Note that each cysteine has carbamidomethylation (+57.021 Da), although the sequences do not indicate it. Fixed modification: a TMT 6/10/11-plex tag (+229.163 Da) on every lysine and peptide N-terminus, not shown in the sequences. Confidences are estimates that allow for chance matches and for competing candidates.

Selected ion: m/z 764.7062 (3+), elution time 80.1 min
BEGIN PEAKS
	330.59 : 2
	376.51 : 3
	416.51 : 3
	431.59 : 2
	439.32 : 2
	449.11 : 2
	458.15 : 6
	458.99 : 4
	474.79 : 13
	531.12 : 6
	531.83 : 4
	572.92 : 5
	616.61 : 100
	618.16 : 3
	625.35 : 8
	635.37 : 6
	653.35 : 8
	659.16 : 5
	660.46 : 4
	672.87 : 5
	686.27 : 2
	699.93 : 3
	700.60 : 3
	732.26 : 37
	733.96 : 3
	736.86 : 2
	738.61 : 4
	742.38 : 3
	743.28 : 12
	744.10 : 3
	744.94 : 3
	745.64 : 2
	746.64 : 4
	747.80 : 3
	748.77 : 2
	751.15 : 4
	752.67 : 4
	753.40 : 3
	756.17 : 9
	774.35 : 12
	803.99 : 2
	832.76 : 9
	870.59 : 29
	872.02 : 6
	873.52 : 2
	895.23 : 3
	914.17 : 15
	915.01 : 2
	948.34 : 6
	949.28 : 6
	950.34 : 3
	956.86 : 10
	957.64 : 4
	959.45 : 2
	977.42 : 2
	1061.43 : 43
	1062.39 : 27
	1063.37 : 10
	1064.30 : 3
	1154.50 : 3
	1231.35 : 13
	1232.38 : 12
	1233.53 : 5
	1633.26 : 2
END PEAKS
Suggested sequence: DCGEWAIPGGM[+15.9949]VDPGEK (90%)
Mods: oxidation on M11
Chemical formula: C93[13C]8H156N22[15N]2O32S2
Matched intensity: 46%
Backbone bonds with an ion: 4 of 16
Marked peaks:
BEGIN PEAKS
	330.59 : 2 <none>
	376.51 : 3 <none>
	416.51 : 3 <none>
	431.59 : 2 <none>
	439.32 : 2 <none>
	449.11 : 2 <none>
	458.15 : 6 <none>
	458.99 : 4 <none>
	474.79 : 13 <b6²⁺>
	531.12 : 6 <none>
	531.83 : 4 <none>
	572.92 : 5 <none>
	616.61 : 100 <y10²⁺>
	618.16 : 3 <none>
	625.35 : 8 <none>
	635.37 : 6 <none>
	653.35 : 8 <none>
	659.16 : 5 <none>
	660.46 : 4 <none>
	672.87 : 5 <y11²⁺>
	686.27 : 2 <none>
	699.93 : 3 <none>
	700.60 : 3 <none>
	732.26 : 37 <none>
	733.96 : 3 <none>
	736.86 : 2 <none>
	738.61 : 4 <none>
	742.38 : 3 <none>
	743.28 : 12 <none>
	744.10 : 3 <none>
	744.94 : 3 <none>
	745.64 : 2 <none>
	746.64 : 4 <none>
	747.80 : 3 <none>
	748.77 : 2 <none>
	751.15 : 4 <none>
	752.67 : 4 <none>
	753.40 : 3 <none>
	756.17 : 9 <y5-H2O>
	774.35 : 12 <y5>
	803.99 : 2 <none>
	832.76 : 9 <none>
	870.59 : 29 <none>
	872.02 : 6 <none>
	873.52 : 2 <y6>
	895.23 : 3 <none>
	914.17 : 15 <none>
	915.01 : 2 <none>
	948.34 : 6 <b6>
	949.28 : 6 <none>
	950.34 : 3 <none>
	956.86 : 10 <none>
	957.64 : 4 <none>
	959.45 : 2 <none>
	977.42 : 2 <none>
	1061.43 : 43 <b7>
	1062.39 : 27 <b7 isotope>
	1063.37 : 10 <none>
	1064.30 : 3 <none>
	1154.50 : 3 <none>
	1231.35 : 13 <y10>
	1232.38 : 12 <y10 isotope>
	1233.53 : 5 <none>
	1633.26 : 2 <none>
END PEAKS

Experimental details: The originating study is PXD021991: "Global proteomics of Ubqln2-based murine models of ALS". Species listed for the study: Homo sapiens and Mus musculus. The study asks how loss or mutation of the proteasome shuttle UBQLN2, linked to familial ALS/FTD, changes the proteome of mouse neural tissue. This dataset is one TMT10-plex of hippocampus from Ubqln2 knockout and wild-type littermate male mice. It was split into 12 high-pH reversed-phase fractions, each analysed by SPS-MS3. Recorded for this sample: material: hippocampus; tmt channels: Ubqln2 knockout and wild type littermates mixed; method: TMT10-plex SPS-MS3, Orbitrap Fusion; fraction: 1. The proteins were cleaved with trypsin. Fragmentation was carried out by CID. Fragment masses are of low resolution, good to about 0.5 m/z.